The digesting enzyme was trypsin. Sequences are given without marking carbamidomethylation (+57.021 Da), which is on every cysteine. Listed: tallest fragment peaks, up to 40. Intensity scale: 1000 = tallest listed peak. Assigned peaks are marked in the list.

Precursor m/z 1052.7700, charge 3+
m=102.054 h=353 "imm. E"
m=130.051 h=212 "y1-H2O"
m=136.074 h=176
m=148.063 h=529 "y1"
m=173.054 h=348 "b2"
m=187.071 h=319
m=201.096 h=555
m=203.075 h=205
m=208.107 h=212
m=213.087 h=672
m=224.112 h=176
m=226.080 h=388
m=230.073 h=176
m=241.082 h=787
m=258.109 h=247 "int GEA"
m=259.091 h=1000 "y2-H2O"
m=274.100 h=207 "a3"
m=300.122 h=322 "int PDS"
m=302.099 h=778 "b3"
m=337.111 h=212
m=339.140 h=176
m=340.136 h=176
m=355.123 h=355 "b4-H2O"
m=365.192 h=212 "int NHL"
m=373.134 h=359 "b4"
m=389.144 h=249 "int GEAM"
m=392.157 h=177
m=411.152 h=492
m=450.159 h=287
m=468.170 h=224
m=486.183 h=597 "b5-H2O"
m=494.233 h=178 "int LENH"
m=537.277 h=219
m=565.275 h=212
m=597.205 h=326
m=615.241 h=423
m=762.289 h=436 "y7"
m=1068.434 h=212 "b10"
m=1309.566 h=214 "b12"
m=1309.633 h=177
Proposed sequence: DGEAMALENHLQLNDENEENQPDSGEEE
Match confidence: 0.90
Modifications: none
Chemical formula: C125H190N36O58S
Calculated mass: 3155.2745 Da
Bonds covered: 7 of 27